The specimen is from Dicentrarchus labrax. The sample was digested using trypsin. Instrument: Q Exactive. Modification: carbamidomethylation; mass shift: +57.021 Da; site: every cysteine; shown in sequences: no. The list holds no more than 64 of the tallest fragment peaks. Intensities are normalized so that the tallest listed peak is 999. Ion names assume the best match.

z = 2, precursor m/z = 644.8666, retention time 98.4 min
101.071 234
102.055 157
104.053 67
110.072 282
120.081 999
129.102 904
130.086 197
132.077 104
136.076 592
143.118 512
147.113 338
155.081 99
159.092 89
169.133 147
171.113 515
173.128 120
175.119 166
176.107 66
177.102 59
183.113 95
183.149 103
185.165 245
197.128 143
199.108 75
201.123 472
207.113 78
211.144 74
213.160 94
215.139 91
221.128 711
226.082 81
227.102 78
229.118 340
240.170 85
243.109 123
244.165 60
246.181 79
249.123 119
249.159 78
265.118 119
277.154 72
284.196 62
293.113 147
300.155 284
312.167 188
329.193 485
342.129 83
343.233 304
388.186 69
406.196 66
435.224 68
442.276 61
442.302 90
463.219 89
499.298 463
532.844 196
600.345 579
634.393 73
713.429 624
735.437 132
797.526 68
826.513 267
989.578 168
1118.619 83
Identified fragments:
175.119,y1 +R
329.193,y3 +PG
442.276,y4 +I
499.298,y5 +G
600.345,y6 +T
713.429,y7 +L
826.513,y8 +L
989.578,y9 +Y
1118.619,y10 +E
171.113,b2 +AV
300.155,b3 +E
463.219,b4 +Y
312.167,y3-NH3
143.118,a2
435.224,a4
388.186,internal-EYL-H2O
406.196,internal-EYL
102.055,immonium E
136.076,immonium Y
Peptide candidates: {"AVEYLLTGIPGR": "secure, 99%"}
Molecular formula: C59H97N15O17; Calculated monoisotopic mass: 1287.7187 Da; Mass error: -0.0 ppm; Backbone bonds with an ion: 9 of 11; Measured neutral mass: 1287.719 Da